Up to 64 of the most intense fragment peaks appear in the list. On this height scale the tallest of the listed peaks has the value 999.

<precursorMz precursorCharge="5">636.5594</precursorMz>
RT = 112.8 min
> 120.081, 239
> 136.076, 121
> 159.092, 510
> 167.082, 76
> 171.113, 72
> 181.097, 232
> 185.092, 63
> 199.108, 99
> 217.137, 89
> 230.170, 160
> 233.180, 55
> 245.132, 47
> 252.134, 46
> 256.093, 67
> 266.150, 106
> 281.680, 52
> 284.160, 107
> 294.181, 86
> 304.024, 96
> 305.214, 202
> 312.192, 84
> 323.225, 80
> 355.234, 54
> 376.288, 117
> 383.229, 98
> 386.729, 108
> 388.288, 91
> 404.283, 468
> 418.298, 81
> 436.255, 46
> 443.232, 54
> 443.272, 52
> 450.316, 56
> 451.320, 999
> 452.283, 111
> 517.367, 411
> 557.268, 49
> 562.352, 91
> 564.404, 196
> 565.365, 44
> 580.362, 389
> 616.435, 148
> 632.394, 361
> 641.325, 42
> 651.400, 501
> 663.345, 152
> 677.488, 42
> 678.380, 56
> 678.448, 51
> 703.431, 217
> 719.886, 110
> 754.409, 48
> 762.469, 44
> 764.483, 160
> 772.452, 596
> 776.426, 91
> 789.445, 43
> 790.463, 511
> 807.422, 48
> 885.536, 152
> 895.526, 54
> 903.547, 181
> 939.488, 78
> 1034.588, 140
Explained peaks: PS-H2O internal (167.082) | PT-CO internal (171.113) | PT-H2O internal (181.097) | PS internal (185.092) | PT internal (199.108) | IM-CO internal (217.137) | IM internal (245.132) | PSV-H2O internal (266.150) | y2-H2O++ (281.680) | PSV internal (284.160) | PTI-H2O internal (294.181) | tag ion (305.214) | PTI internal (312.192) | a1 (376.288) | PSVV internal (383.229) | b1 (404.283) | PTIM internal (443.232) | y1 (451.320) | b2 (517.367) | y2-H2O (562.352) | y2 (580.362) | b3 (632.394) | y3 (651.400) | b4 (703.431) | a5 (762.469) | y4 (764.483) | b5-H2O (772.452) | b5 (790.463) | b6-H2O (885.536) | y5 (895.526) | b6 (903.547) | b7 (1034.588)
Sequence: [+304.2071]-VIDASIMPSVVSGNLNAPTIMIAEK[+304.2071]
Estimated confidence: 99%
PTMs: a TMTpro tag on the N-terminus and a TMTpro tag on K25
Chemical formula: C128[13C]14H242N30[15N]4O42S2
Calculated mass: 3177.7638 Da
Precursor mass error: -1.0 ppm
Share of listed intensity explained: 68%
Bond coverage: 12 of 24
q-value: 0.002
Order taken from the database: P8-I20

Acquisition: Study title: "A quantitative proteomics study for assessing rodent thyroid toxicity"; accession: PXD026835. The sample was obtained from Rattus norvegicus. The sample: strain: Wistar (RjHan:WI), male; material: liver; fraction: 1. Proteins were digested with trypsin. Peptides were fragmented with HCD and the spectra were recorded on Q Exactive HF.